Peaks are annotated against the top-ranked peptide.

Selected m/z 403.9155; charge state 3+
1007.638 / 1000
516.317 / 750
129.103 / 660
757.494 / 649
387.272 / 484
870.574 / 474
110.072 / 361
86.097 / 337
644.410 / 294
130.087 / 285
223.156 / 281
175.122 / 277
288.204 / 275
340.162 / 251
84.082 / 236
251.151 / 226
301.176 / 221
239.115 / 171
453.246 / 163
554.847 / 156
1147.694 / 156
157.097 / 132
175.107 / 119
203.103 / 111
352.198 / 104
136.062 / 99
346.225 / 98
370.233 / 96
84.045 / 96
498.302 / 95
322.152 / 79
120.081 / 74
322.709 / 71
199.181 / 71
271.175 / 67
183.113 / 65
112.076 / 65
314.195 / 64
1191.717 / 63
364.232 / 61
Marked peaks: [(175.122, "y1 +R"), (288.204, "y2 +L"), (387.272, "y3 +V"), (516.317, "y4 +E"), (644.410, "y5 +K"), (322.709, "y5++"), (757.494, "y6 +L"), (870.574, "y7 +I"), (1007.638, "y8 +H"), (554.847, "y9++ +T"), (370.233, "y9+++"), (203.103, "b2 +TT"), (340.162, "b3 +H"), (453.246, "b4 +I"), (271.175, "y2-NH3"), (498.302, "y4-H2O"), (314.195, "y5-NH3++"), (322.152, "b3-H2O"), (175.107, "a2"), (223.156, "internal-HI-CO"), (239.115, "internal-TH"), (251.151, "internal-HI"), (352.198, "internal-THI"), (364.232, "internal-HIL"), (84.045, "E-H2O immonium"), (84.082, "K-NH3 immonium"), (86.097, "L/I immonium"), (110.072, "H immonium")]
Shortlist: {"TTHILKEVLR": "99%"}
Formula: C54H96N16O15 | Calculated mass: 1208.7241 Da | Bond coverage: 9 of 9 | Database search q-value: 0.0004 | Taxon: Homo sapiens | Residues whose order the peaks leave open: none

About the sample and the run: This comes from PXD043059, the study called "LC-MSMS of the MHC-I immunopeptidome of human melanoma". The origin of the sample is Homo sapiens. Conditions of this sample: extract: MHC class I immunoprecipitated peptides. A protease was not used on the sample before the peptides were measured. Measurements were performed with orbitrap as the instrument.